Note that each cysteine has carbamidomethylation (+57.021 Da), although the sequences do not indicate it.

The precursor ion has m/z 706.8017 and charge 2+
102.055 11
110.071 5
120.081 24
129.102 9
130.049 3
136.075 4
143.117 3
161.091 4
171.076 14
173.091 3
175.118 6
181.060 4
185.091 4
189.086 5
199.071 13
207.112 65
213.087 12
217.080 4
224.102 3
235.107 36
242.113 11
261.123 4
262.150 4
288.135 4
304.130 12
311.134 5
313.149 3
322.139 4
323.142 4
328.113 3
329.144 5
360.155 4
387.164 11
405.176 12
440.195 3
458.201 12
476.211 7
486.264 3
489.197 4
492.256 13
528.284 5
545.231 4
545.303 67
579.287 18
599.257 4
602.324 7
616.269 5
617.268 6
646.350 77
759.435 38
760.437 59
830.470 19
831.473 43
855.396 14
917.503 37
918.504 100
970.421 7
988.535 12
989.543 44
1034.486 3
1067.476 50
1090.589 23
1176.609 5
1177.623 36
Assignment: ESEPDFESPYGR
Estimated confidence: 99%
Not ruled out: none
PTMs: none
Bond coverage: 7 of 11
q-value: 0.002
Observed mass: 1411.589 Da
Peptide ends: one end was not made by the enzyme
Order not fixed by the main ion series: E1-S2, F6-E7, P9-G11
Peak identities:
ion	m/z
a1	102.055
F immonium	120.081
Y immonium	136.075
y1	175.118
a2	189.086
b2-18	199.071
b2	217.080
b3-18	328.113
y4	492.256
y5	579.287
y7	855.396
y8	970.421
y9	1067.476

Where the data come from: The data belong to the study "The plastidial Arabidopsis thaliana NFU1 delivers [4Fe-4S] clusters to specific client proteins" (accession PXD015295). Sample from Arabidopsis thaliana. The sample: material: seedlings; time: 14 days; extract: anti-GFP co-immunoprecipitate. Proteins were cut into peptides with trypsin. MS/MS acquired on Q Exactive. Fragment m/z values are singly charged equivalents where a charge could be assigned, and as recorded otherwise.